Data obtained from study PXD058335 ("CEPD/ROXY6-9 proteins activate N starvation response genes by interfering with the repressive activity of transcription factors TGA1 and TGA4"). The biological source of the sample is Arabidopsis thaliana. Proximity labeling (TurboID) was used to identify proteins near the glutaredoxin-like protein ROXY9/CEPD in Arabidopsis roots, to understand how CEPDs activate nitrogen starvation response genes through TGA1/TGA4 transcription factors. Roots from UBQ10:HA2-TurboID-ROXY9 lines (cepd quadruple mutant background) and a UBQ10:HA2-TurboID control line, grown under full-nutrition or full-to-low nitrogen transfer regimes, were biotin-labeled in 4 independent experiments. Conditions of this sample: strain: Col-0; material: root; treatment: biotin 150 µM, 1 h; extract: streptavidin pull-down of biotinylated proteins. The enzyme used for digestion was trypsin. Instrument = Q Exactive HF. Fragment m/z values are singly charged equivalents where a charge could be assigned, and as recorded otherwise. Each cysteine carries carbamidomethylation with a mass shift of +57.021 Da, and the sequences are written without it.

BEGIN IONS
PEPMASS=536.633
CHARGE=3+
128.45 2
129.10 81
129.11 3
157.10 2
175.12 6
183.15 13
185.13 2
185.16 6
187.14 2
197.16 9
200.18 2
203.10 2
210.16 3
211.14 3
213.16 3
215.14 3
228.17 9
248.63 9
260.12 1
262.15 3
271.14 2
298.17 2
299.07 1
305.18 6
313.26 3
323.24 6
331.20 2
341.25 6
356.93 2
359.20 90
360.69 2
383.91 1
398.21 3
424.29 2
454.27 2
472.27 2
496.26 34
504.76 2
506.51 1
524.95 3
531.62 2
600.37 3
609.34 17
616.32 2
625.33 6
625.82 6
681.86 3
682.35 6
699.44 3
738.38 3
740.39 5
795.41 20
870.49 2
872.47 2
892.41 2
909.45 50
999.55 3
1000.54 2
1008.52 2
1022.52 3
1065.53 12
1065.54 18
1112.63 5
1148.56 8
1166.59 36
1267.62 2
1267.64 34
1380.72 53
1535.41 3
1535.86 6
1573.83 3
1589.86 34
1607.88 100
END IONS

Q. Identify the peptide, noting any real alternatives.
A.
  KVLTTGVNGELHPSR | confident

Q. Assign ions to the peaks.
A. prec+ = 1607.88 | y3+ = 359.20 | int GV-CO = 129.10 | y13+ = 1380.72 | y8+ = 909.45 | y11+ = 1166.59 | y4+ = 496.26 | y12+ = 1267.64 | y7+ = 795.41 | y10+ = 1065.54 | y5+ = 609.34 | b2+ = 228.17 | y4++ = 248.63 | y1+ = 175.12 | y5++ = 305.18 | y13-NH3++ = 682.35 | int VL-CO = 185.16 | b3+ = 341.25 | b3-H2O+ = 323.24 | b11+ = 1112.63 | y14++ = 740.39 | b10+ = 999.55 | y7++ = 398.21 | a3+ = 313.26 | imm(R) = 129.11 | y13-H2O++ = 681.86 | b2-NH3+ = 211.14 | b2-H2O+ = 210.16 | y6+ = 738.38 | int VL = 213.16 | b6+ = 600.37 | y2+ = 262.15 | int LT = 215.14 | b7+ = 699.44 | b4-H2O+ = 424.29 | a2+ = 200.18 | int GV = 157.10 | y9+ = 1008.52 | y9++ = 504.76 | int LT-CO = 187.14 | int GVN = 271.14 | y6-H2O++ = 360.69 | int TT = 203.10 | int TTG = 260.12

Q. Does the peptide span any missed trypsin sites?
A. Uncut after K1; total 1.

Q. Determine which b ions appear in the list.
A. b2, b3, b6, b7, b10 and b11.